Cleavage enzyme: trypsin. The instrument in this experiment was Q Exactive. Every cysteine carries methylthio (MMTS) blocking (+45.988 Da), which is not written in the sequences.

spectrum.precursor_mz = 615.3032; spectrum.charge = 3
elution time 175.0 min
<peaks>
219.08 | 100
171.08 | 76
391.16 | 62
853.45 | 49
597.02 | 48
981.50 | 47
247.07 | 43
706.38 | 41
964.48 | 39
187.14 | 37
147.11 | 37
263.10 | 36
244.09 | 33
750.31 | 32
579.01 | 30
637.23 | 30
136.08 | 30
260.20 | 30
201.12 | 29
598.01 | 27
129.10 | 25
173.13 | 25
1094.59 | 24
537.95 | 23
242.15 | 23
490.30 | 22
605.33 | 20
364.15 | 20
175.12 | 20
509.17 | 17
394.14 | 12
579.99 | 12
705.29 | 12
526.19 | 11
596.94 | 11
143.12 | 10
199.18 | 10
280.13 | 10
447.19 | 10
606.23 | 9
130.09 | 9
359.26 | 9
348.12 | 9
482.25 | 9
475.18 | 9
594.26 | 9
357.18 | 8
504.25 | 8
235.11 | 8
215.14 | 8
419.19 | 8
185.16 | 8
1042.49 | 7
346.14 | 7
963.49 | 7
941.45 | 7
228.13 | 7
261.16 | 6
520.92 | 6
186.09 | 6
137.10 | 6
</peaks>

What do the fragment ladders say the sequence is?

Precursor at m/z 615.3032 and 3+, hence neutral mass 1842.888 Da.

In the y series, reading runs from the C-terminus and begins at water plus a proton (19.018):
y1 147.11: +128.09 = K
y2 260.20: +113.09 = L/I
y3 359.26: +99.06 = V
y4 490.30: +131.04 = M
y5 605.33: +115.03 = D
y6 706.38: +101.05 = T
y7 853.45: +147.07 = F
y8 981.50: +128.05 = Q
y9 1094.59: +113.09 = L/I
Gap from the last y ion to MH+: 749.31 = a gap, not read here

The b ions, taken from the N-terminus, build up from a proton (1.007):
b2 247.07: +246.06 = perhaps C(+45.99) + P, or D + M (order unknown)
b3 394.14: +147.07 = F
b4 509.17: +115.03 = D
b5 637.23: +128.06 = Q
b6 750.31: +113.08 = L/I

So far the sequence reads [246.06 Da]FDQLLQFTDMVLK, with masses in place of the unread parts. Read L as L or I.

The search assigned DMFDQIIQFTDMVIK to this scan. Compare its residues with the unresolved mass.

246.06 Da is DM, whose residues add up to 246.067.
Peptide mass: 1842.890 Da (calculated).

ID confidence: 99%
Peak assignments: a2+ 219.08; internal FDQ 391.16; y7+ 853.45; y8+ 981.50; b2+ 247.07; y6+ 706.38; y8-NH3+ 964.48; y1+ 147.11; internal FD 263.10; internal DQ 244.09; b6+ 750.31; b5+ 637.23; y2+ 260.20; y1-H2O+ 129.10; y9+ 1094.59; internal QI 242.15; y4+ 490.30; y5+ 605.33; internal FTD 364.15; b4+ 509.17; b3+ 394.14; internal TDMV 447.19; y1-NH3+ 130.09; y3+ 359.26; internal TDM 348.12; y8-H2O++ 482.25; internal DQI 357.18; internal FDQI 504.25; internal FD-CO 235.11; internal DMV 346.14; y8-H2O+ 963.49